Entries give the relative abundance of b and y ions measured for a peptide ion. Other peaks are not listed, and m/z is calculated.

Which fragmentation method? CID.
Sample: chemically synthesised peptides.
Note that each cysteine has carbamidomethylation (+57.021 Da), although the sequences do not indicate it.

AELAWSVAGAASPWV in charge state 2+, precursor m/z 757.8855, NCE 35
304.166 90 y2+
314.171 20 b3+
385.208 30 b4+
401.218 380 y3+
488.250 999 y4+
559.287 90 y5+
571.287 310 b5+
630.325 30 y6+
658.320 100 b6+
687.346 260 y7+
828.425 110 b8+
857.452 20 y9+
885.446 30 b9+
944.484 320 y10+
956.484 120 b10+
1027.521 420 b11+
1114.553 240 b12+
1130.563 50 y11+
1201.600 20 y12+
1397.685 20 b14+

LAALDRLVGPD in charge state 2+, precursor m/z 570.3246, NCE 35
185.128 30 b2+
231.098 110 y2+
256.166 50 b3+
288.119 480 y3+
369.250 30 b4+
387.187 70 y4+
478.264 250 y9++
484.277 20 b5+
500.271 30 y5+
503.806 40 b10++
513.783 30 y10++
640.378 30 b6+
656.373 40 y6+
753.462 130 b7+
771.400 170 y7+
852.530 999 b8+
884.484 70 y8+
909.552 160 b9+
955.521 150 y9+

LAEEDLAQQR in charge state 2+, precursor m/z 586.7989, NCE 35
175.119 80 y1+
185.128 140 b2+
303.178 360 y2+
314.171 150 b3+
365.696 20 y6++
430.217 20 y7++
431.236 759 y3+
443.214 140 b4+
494.738 579 y8++
502.273 999 y4+
530.257 280 y9++
558.241 250 b5+
615.357 330 y5+
671.325 280 b6+
730.384 490 y6+
742.362 270 b7+
859.427 370 y7+
870.420 170 b8+
988.469 400 y8+
998.479 130 b9+
1059.506 50 y9+

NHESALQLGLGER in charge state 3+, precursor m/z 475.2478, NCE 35
175.119 30 y1+
304.162 60 y2+
322.690 130 y6++
326.656 70 b6++
361.183 519 y3+
381.152 20 b3+
386.719 70 y7++
390.685 290 b7++
443.261 20 y8++
447.227 869 b8++
468.184 20 b4+
531.289 659 y5+
532.280 999 b10++
539.221 60 b5+
560.791 120 b11++
625.312 30 b12++
644.373 230 y6+
652.305 80 b6+
772.431 20 y7+
780.363 170 b7+
950.469 30 b9+

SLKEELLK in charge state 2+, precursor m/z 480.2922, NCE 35
147.113 150 y1+
201.123 130 b2+
229.634 10 b4++
260.197 100 y2+
329.218 40 b3+
350.697 10 b6++
373.281 160 y3+
380.234 999 y6++
407.239 20 b7++
436.776 280 y7++
458.261 220 b4+
502.324 150 y4+
587.304 130 b5+
631.366 699 y5+
700.388 170 b6+
759.461 979 y6+
813.472 340 b7+

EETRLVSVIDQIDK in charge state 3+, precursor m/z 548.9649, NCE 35
262.140 110 y2+
309.658 30 y5++
360.140 10 b3+
364.701 110 b6++
366.200 270 y6++
375.224 60 y3+
408.217 30 b7++
415.735 180 y7++
457.751 110 b8++
459.251 300 y8++
503.282 110 y4+
508.785 20 y9++
514.293 110 b9++
516.241 40 b4+
565.327 10 y10++
571.806 30 b10++
618.309 769 y5+
629.325 40 b5+
635.836 40 b11++
643.377 30 y11++
692.378 90 b12++
693.901 90 y12++
728.394 70 b6+
731.393 999 y6+
749.891 90 b13++
758.422 20 y13++
815.426 40 b7+
830.462 140 y7+
914.494 70 b8+
917.494 839 y8+